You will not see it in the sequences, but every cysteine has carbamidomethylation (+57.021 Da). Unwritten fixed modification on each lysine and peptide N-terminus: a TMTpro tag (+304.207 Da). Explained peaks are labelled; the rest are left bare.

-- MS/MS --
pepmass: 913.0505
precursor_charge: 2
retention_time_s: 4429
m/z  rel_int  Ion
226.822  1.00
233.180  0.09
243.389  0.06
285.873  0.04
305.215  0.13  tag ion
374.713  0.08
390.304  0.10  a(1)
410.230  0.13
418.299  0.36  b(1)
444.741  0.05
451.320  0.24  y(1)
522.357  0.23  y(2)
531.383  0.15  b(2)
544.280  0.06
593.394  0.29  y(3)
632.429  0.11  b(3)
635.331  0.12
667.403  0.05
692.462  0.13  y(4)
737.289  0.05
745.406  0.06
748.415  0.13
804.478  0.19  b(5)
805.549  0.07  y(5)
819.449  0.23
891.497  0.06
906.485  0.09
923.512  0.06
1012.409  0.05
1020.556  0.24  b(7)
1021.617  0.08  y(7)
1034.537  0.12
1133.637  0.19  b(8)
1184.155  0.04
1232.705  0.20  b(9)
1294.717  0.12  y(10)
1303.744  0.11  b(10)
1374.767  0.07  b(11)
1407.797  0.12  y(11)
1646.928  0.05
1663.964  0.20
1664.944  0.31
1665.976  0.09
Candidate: ILTGDSELVAAK (0.99)
Modified residues: only the fixed ones | Elemental formula: C69[13C]14H143N15[15N]4O25 | Theoretical neutral mass: 1824.0854 Da | Precursor error: +0.6 ppm | Explained intensity: 49% | Bond coverage: 9 of 11 | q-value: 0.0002 | Measured neutral mass: 1824.086 Da | Order not fixed by the main ion series: G4-D5, S6-E7

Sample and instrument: The peptides come from proteins digested with trypsin. The spectra were recorded on Orbitrap Fusion Lumos.